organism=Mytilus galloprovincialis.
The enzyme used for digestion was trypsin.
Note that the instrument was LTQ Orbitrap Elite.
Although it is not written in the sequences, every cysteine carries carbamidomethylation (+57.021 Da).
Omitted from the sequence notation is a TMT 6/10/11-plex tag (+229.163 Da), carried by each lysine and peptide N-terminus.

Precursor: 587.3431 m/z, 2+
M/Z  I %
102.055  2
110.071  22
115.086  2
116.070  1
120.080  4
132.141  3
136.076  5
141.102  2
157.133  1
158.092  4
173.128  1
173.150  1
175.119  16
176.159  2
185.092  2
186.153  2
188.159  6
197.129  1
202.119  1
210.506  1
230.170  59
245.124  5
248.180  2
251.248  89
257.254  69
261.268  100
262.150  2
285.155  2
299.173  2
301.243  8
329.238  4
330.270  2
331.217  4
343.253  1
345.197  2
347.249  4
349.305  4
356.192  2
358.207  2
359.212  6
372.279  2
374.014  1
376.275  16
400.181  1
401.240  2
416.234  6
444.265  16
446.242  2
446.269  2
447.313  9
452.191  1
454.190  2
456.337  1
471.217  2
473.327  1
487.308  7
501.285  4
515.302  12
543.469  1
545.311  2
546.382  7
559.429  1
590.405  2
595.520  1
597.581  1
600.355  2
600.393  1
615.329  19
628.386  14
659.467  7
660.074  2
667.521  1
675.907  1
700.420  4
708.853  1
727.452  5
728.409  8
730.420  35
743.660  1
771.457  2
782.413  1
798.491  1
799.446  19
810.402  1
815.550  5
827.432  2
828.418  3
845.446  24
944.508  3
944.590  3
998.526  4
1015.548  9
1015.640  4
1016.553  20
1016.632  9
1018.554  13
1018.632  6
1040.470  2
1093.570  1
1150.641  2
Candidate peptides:
1) VN[+0.9840]GNLALSR (0.99)
Monoisotopic mass: 1172.6716 Da; Mass error: +0.0 ppm; Matched intensity: 31%; Bonds covered: 8 of 8; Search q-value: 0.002; Protein's organism: Mytilus galloprovincialis; Observed mass: 1172.672 Da
Fragment assignments: y(1)-NH3 = 158.09; y(1) = 175.12; tag ion = 230.17; y(2)-NH3 = 245.12; y(2) = 262.15; internal GNL = 285.16; internal NLA = 299.17; a(1) = 301.24; b(1) = 329.24; internal GNLA = 356.19; y(3)-NH3 = 358.21; internal N[+0.9840]GNL = 400.18; b(2) = 444.27; y(4) = 446.27; b(3) = 501.29; b(4) = 615.33; a(5) = 700.42; b(5) = 728.41; y(7) = 730.42; a(6) = 771.46; b(6) = 799.45; y(8)-H2O = 827.43; y(8)-NH3 = 828.42; y(8) = 845.45